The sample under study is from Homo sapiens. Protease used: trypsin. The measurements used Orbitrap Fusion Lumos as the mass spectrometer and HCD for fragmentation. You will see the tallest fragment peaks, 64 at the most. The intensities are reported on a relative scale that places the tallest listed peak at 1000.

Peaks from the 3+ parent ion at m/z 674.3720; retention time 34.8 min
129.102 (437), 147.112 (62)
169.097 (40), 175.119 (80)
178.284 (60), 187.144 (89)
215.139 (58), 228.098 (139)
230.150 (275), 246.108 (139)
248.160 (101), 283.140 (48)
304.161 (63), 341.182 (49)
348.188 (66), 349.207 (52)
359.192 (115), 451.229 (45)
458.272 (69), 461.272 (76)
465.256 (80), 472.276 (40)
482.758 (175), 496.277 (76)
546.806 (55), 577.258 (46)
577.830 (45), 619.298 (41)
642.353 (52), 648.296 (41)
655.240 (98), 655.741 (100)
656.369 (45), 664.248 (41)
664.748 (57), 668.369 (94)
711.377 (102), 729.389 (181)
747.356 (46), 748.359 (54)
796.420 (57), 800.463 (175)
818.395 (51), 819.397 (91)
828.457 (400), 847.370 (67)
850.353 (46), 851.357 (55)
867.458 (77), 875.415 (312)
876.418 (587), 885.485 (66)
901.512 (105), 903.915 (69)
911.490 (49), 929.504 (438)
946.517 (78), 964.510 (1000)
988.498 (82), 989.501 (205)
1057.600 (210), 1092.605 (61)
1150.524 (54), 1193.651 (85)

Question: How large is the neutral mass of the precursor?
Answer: Multiplying (m/z − 1.00728) by 3 gives a neutral mass of 2020.094 Da.

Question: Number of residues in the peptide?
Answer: Its length is 19 residues.

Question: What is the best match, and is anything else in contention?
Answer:
1. RLSTPSSVTKPANSVFTTK (high, 99%)

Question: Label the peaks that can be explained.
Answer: 147.112 = y1 +K | 248.160 = y2 +T | 349.207 = y3 +T | 496.277 = y4 +F | 796.420 = y7 +NSV | 867.458 = y8 +A | 964.510 = y9 +P | 482.758 = y9++ | 1092.605 = y10 +K | 546.806 = y10++ | 1193.651 = y11 +T | 458.272 = b4 | 642.353 = b6 +PS | 729.389 = b7 +S | 828.457 = b8 +V | 929.504 = b9 +T | 465.256 = b9++ | 1057.600 = b10 +K | 577.830 = b11++ +P | 129.102 = y1-H2O | 230.150 = y2-H2O | 711.377 = b7-H2O | 911.490 = b9-H2O | 800.463 = a8 | 901.512 = a9 | 668.369 = prec-H2O+++ | 169.097 = PA internal | 283.140 = PAN internal

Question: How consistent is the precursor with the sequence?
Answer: Error in ppm: -0.6 (calculated m/z 674.3724).